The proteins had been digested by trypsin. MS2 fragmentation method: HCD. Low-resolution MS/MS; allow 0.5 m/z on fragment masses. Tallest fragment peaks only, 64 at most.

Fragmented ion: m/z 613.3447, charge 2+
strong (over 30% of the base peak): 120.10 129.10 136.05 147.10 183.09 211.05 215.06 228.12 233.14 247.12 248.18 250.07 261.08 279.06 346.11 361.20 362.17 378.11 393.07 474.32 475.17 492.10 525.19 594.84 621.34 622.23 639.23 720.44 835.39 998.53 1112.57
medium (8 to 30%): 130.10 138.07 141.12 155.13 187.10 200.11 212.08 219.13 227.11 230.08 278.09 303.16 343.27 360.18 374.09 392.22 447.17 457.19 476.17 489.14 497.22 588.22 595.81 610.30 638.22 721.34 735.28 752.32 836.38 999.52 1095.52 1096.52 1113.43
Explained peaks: {"immonium F": 120.10, "y1-H2O": 129.10, "immonium Y": 136.05, "y1": 147.10, "a2": 200.11, "b2-NH3": 211.05, "b2": 228.12, "y2-H2O": 230.08, "y2": 248.18, "y3-H2O": 343.27, "y3": 361.20, "b3-NH3": 374.09, "y4-NH3": 457.19, "y4": 474.32, "b4-NH3": 489.14, "b5-NH3": 588.22, "y5": 621.34, "y5 13C": 622.23, "y6": 720.44, "y6 13C": 721.34, "b6-NH3": 735.28, "b6": 752.32, "y7": 835.39, "y7 13C": 836.38, "y8": 998.53, "y8 13C": 999.52, "y9-NH3": 1095.52, "y9-NH3 13C": 1096.52, "y9": 1112.57, "y9 13C": 1113.43}
Candidate peptides:
1. INYDVFILTK [very strong]
Elemental formula: C59H92N12O16
Calculated monoisotopic mass: 1224.6754 Da
Mass error: -0.5 ppm
Backbone bonds with an ion: 9 of 9